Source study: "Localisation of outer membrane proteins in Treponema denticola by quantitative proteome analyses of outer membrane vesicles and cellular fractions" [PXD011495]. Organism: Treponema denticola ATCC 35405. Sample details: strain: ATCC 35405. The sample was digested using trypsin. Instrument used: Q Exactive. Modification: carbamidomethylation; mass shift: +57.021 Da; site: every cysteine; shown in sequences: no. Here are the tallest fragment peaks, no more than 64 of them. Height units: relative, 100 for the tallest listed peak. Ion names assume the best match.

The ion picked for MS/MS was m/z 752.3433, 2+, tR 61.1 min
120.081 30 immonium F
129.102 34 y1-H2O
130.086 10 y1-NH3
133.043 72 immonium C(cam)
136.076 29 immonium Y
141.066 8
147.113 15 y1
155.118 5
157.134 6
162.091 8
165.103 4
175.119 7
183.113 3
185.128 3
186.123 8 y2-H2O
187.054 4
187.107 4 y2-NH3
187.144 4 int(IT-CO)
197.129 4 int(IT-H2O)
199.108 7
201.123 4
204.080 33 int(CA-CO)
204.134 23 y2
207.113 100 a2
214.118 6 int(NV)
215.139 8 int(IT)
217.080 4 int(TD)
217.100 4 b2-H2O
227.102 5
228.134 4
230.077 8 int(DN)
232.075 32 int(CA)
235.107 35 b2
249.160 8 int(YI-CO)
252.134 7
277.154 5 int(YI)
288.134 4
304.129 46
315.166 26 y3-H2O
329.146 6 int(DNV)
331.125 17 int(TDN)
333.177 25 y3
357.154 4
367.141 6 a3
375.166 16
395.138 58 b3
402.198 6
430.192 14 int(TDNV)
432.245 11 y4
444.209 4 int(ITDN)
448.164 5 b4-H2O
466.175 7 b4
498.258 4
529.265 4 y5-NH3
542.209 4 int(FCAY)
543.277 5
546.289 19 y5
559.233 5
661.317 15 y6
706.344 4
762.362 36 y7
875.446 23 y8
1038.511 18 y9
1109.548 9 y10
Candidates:
#1 SFCAYITDNVEGK (very high)
Calculated mass: 1502.6711 Da
Share of listed intensity explained: 82%
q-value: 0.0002
Species: Treponema denticola
Measured neutral mass: 1502.672 Da